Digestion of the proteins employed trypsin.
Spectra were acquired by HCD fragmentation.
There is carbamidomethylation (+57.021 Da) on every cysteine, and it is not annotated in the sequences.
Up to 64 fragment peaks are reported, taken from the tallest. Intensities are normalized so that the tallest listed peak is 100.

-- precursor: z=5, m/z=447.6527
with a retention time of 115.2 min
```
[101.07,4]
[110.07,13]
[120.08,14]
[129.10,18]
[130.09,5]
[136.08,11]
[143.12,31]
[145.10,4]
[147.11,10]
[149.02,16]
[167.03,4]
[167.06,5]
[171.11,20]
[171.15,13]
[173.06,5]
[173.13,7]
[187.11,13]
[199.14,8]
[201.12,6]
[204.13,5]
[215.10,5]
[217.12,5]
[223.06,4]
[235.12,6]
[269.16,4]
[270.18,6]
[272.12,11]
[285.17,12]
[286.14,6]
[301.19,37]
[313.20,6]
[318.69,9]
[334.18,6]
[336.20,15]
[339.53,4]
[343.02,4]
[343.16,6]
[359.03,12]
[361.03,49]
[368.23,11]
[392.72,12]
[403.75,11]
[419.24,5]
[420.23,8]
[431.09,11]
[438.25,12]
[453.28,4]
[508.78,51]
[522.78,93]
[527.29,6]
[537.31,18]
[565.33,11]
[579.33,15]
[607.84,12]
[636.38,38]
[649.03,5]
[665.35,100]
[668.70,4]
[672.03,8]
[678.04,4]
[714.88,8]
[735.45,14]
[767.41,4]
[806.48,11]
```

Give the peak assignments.
y1 +K at 147.11 | y2 +G at 204.13 | y3 +P at 301.19 | y4 +H at 438.25 | y5 +V at 537.31 | y5++ at 269.16 | y6 +V at 636.38 | y6++ at 318.69 | y7 +V at 735.45 | y7++ at 368.23 | y8 +A at 806.48 | y8++ at 403.75 | y9++ +V at 453.28 | b3 +VRG at 313.20 | b5 +VD at 527.29 | b7++ +RT at 392.72 | b9++ +PY at 522.78 | b10++ +L at 579.33 | b11++ +G at 607.84 | b12++ +D at 665.35 | b13++ +V at 714.88 | y1-H2O at 129.10 | y1-NH3 at 130.09 | y2-NH3 at 187.11 | y4-H2O at 420.23 | b2-NH3++ at 120.08 | b7-NH3 at 767.41 | internal-LG-CO at 143.12 | internal-LG at 171.11 | internal-VV-CO at 171.15 | internal-GD at 173.06 | internal-VV at 199.14 | internal-VD at 215.10 | internal-HP at 235.12 | internal-VAV at 270.18 | internal-GVD at 272.12 | internal-LGD at 286.14 | internal-YLG at 334.18 | internal-VVH at 336.20 | internal-GDVA at 343.16 | Imm-H at 110.07 | Imm-Y at 136.08

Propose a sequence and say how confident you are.
VRGVDRTPYLGDVAVVVHPGK - 99%

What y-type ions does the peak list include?
y1, y2, y3, y4, y5, y6, y7, y8 and y9.

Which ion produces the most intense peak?
The peak at m/z 665.35 is assigned to b12++, which represents the first 12 residues (VRGVDRTPYLGD), charge 2+.

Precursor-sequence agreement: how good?
The expected m/z is 447.6539, making the error -2.7 ppm.